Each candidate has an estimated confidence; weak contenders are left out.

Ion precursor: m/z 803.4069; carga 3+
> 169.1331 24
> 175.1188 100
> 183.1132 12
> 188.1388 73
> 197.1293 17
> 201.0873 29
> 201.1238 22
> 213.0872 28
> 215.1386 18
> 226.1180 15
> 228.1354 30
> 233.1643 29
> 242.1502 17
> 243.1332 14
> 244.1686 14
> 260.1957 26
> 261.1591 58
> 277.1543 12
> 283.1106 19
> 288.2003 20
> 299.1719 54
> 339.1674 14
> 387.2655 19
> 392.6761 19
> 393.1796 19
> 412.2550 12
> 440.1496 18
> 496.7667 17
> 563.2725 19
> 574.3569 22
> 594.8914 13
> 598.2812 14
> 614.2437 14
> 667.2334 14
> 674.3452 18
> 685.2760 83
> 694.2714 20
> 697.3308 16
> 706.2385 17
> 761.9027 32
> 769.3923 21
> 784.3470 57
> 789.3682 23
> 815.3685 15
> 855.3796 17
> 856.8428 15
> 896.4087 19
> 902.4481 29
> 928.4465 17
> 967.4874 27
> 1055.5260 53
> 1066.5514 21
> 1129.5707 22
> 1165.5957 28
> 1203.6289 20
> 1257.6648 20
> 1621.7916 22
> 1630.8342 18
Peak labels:
175.1188,y1 +R
674.3452,y5
789.3682,y6 +D
902.4481,y7 +L
1129.5707,y9 +NL
1257.6648,y10 +K
761.9027,y12^2 +HQ
1055.5260,y17^2
299.1719,b2 +[Carbamidomethyl]-LQ
412.2550,b3 +L
697.3308,b11^2
Shortlist:
1) [Carbamidomethyl]-LQLEETDHQKNLLDEELQR 70%
Neutral mass: 2407.199 Da

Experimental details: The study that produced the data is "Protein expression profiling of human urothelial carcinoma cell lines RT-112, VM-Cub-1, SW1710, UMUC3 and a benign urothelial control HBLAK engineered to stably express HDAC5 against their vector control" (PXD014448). Taxonomy: Homo sapiens. Recorded for this sample: strain: VM-CUB-1; material: cultured cells; genotype: empty vector control; health: urothelial carcinoma; medium: DMEM GlutaMAX with 10% fetal calf serum. The proteins were cleaved with trypsin. Data were collected with HCD fragmentation on Q Exactive.